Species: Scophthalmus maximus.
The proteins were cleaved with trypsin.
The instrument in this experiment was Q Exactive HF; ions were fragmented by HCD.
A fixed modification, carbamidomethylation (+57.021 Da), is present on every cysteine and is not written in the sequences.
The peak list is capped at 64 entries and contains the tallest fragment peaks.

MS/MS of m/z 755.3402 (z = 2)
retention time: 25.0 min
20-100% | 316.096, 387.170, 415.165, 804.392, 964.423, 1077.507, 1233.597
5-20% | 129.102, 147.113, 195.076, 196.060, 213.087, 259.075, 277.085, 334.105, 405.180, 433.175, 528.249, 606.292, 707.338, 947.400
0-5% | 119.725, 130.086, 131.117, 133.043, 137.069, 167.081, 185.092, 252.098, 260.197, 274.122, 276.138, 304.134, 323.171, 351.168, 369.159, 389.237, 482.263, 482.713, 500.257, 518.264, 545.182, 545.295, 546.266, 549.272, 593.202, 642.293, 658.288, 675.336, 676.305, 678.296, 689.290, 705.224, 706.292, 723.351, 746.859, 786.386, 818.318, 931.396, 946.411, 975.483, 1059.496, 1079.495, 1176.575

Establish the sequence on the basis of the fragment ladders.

The precursor at m/z 755.3402, charge 2+, has a neutral mass of 1508.666 Da.

The y ladder begins at 19.018 (water plus a proton) and is read from the C-terminus:
y1 147.113: +128.095 = K
y2 260.197: +113.084 = L/I
y3 389.237: +129.040 = E
y4 549.272: +160.035 = C(+57.02)
y5 606.292: +57.020 = G
y6 707.338: +101.046 = T
y7 804.392: +97.054 = P
y8 964.423: +160.031 = C(+57.02)
y9 1077.507: +113.084 = L/I
y10 1176.575: +99.068 = V
y11 1233.597: +57.022 = G
From the last y ion to the whole peptide (MH+): 276.08 = possibly E + M(+15.99)

Beginning at a proton (1.007), read the b ions from the N-terminus:
b2 277.085: +276.078 = possibly E + M(+15.99)
b3 334.105: +57.020 = G
b4 433.175: +99.070 = V
b6 706.292: +273.117 = possibly C(+57.02) + L/I, or S + W

From these steps alone: [gap 276.078]GVLCPTGCELK. L = Leu or Ile.

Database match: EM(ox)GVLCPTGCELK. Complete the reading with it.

EM(ox) weighs 276.078, for the gap of 276.078.
Its calculated mass is 1508.667 Da, and the precursor gives 1508.666.

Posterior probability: 99%
Peak identities:
129.102 y1-H2O
130.086 y1-NH3
133.043 C(cam) immonium
147.113 y1
213.087 b2-CH4SO
259.075 b2-H2O
260.197 y2
274.122 LC internal
277.085 b2
304.134 M(ox)GV internal
316.096 b3-H2O
334.105 b3
389.237 y3
405.180 a4
415.165 b4-H2O
433.175 b4
482.263 b5-CH4SO
482.713 y8++
528.249 b5-H2O
549.272 y4
606.292 y5
642.293 b6-CH4SO
658.288 PTGCEL internal
678.296 a6
706.292 b6
707.338 y6
786.386 y7-H2O
804.392 y7
946.411 y8-H2O
947.400 y8-NH3
964.423 y8
1059.496 y9-H2O
1077.507 y9
1176.575 y10
1233.597 y11